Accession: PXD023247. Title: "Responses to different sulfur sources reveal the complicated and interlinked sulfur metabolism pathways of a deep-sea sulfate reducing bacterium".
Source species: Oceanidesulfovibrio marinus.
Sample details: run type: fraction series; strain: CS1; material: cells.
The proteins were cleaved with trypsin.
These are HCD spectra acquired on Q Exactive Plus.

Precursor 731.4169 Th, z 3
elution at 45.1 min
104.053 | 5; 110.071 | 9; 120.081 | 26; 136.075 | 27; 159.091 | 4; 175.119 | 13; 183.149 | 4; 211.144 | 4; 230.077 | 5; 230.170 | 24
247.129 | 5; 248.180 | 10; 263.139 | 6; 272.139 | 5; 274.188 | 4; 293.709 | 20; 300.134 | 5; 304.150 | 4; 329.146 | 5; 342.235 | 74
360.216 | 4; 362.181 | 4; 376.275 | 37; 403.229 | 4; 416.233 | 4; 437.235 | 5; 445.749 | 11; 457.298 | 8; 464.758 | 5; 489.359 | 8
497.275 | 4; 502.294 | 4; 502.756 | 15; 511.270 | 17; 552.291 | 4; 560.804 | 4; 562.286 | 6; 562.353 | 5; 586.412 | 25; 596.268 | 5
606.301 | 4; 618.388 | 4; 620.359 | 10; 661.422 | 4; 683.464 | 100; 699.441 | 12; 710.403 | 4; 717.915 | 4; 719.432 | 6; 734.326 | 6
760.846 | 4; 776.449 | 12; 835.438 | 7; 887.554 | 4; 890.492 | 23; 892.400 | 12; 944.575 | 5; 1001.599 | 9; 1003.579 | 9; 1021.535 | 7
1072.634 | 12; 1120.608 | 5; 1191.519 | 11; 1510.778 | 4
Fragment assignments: 376.275 = y1 +K(+229.16), 489.359 = y2 +I, 586.412 = y3 +P, 293.709 = y3^2, 683.464 = y4 +P, 342.235 = y4^2, 887.554 = y6 +GF, 944.575 = y7 +G, 1001.599 = y8 +G, 1072.634 = y9 +A, 562.353 = b3 +K(+229.16)GF, 661.422 = b4 +V, 776.449 = b5 +D, 890.492 = b6 +N, 445.749 = b6^2, 1021.535 = b7 +M, 511.270 = b7^2, 1120.608 = b8 +V, 560.804 = b8^2, 437.235 = b6-NH3^2, 502.756 = b7-NH3^2, 552.291 = b8-NH3^2, 183.149 = internal-PI-CO, 211.144 = internal-PI, 230.077 = internal-DN, 329.146 = internal-VDN, 104.053 = immonium M, 120.081 = immonium F, 230.170 = whole tag
Putative peptide: K(+229.16)GFVDNMVAGGGFPPIK(+229.16)
Conf.: 0.95
Elemental formula: C96[13C]8H164N22[15N]2O25S
Precursor error: +2.7 ppm
Backbone bonds with an ion: 13 of 16
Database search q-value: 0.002
Protein match: Multidrug transporter (DQK91_16395, A0A6P1ZCX5)
Location: 53-69
Protein's organism: Oceanidesulfovibrio marinus
Measured neutral mass: 2191.229 Da